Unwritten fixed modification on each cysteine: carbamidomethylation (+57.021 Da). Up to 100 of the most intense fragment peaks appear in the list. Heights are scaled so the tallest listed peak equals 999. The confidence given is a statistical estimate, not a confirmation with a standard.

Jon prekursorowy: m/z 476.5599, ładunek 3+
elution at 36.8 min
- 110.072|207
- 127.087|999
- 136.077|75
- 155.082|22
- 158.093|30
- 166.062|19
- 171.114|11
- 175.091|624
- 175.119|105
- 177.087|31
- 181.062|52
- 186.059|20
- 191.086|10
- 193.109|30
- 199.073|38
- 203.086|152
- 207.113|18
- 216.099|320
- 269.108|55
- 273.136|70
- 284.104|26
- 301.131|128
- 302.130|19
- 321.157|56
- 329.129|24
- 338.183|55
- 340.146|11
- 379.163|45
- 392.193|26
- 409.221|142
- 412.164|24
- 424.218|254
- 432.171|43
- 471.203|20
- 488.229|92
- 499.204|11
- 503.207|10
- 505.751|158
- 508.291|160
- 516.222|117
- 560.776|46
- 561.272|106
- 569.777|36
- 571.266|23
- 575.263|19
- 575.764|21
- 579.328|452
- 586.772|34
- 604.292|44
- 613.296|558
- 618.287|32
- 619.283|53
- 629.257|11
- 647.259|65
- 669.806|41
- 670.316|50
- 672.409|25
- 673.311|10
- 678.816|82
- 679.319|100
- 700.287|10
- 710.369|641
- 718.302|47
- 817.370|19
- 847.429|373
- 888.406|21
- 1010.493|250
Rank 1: AMSQYHMAVAYR, probability 99%
Formula: C62H94N18O17S2
Theoretical neutral mass: 1426.6486 Da
Error: +6.5 ppm
Cleavages seen: 11 of 11
Protein: 43 kDa receptor-associated protein of the synapse (RAPSN, Q13702)
Protein's organism: Homo sapiens
Neutral mass: 1426.658 Da
Order not fixed by the main ion series: none
Peaks accounted for: 110.072 is imm. H; 136.077 is imm. Y; 158.093 is y1-NH3; 171.114 is int AV; 175.091 is a2; 175.119 is y1; 203.086 is b2; 216.099 is int SQ; 269.108 is int HM; 273.136 is int YH-CO; 301.131 is int YH; 321.157 is y2-NH3; 338.183 is y2; 340.146 is int HMA; 379.163 is int SQY; 392.193 is y3-NH3; 409.221 is y3; 424.218 is y7++; 432.171 is int YHM; 503.207 is int YHMA; 505.751 is y8++; 508.291 is y4; 516.222 is int SQYH; 561.272 is y9-NH3++; 569.777 is y9++; 579.328 is y5; 604.292 is y10-H2O++; 613.296 is y10++; 669.806 is y11-H2O++; 678.816 is y11++; 679.319 is y11++ isotope; 700.287 is b6-H2O; 710.369 is y6; 718.302 is b6; 847.429 is y7; 1010.493 is y8

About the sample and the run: organism=Homo sapiens. Proteins were digested with trypsin. Which fragmentation method? HCD.